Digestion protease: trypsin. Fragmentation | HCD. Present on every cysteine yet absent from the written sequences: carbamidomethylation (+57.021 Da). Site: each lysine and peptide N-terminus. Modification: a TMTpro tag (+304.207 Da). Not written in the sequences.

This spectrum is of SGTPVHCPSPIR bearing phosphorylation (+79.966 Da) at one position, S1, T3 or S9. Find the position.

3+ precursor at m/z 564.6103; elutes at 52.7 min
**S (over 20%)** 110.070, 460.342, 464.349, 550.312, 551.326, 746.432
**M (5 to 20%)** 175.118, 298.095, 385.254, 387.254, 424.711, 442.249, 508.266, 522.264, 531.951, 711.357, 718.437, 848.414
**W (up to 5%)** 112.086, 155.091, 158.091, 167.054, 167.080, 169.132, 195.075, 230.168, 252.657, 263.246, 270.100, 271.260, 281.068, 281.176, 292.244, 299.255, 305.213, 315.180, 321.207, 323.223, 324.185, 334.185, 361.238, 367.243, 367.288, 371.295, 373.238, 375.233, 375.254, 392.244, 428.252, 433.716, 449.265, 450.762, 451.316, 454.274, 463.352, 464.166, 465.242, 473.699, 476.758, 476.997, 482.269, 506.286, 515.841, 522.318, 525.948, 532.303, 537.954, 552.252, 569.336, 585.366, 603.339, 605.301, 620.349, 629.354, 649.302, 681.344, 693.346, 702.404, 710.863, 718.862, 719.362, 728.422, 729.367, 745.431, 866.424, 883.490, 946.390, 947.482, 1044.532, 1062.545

When tested against b6++ at 442.249, b3 at 550.312 and b5 at 746.432, the placement at S9 holds and the placement at T3 does not. The ion evidence from b6++ at 442.249, b3 at 550.312 and b5 at 746.432 matches a modified S9 and not a modification on S1. The peptide is SGTPVHCPS(ph)PIR, with the modification on S9.

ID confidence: very strong
Fragment matches: 175.118 -> y1 | 385.254 -> y3 | 552.252 -> y4 | 649.302 -> y5 | 946.390 -> y7 | 473.699 -> y7++ | 392.244 -> b1 | 449.265 -> b2 | 550.312 -> b3 | 746.432 -> b5 | 883.490 -> b6 | 442.249 -> b6++ | 522.264 -> b7++ | 158.091 -> y1-NH3 | 367.243 -> y3-H2O | 454.274 -> y4-H3PO4 | 551.326 -> y5-H3PO4 | 711.357 -> y6-H3PO4 | 848.414 -> y7-H3PO4 | 424.711 -> y7-H3PO4++ | 947.482 -> y8-H3PO4 | 1044.532 -> y9-H3PO4 | 532.303 -> b3-H2O | 629.354 -> b4-H2O | 728.422 -> b5-H2O | 605.301 -> b9-H3PO4++ | 522.318 -> a3 | 718.437 -> a5 | 531.951 -> precursor-H3PO4+++ | 270.100 -> internal-HC-CO | 298.095 -> internal-HC | 334.185 -> internal-PVH | 110.070 -> immonium H | 112.086 -> immonium R-NH3 | 305.213 -> intact tag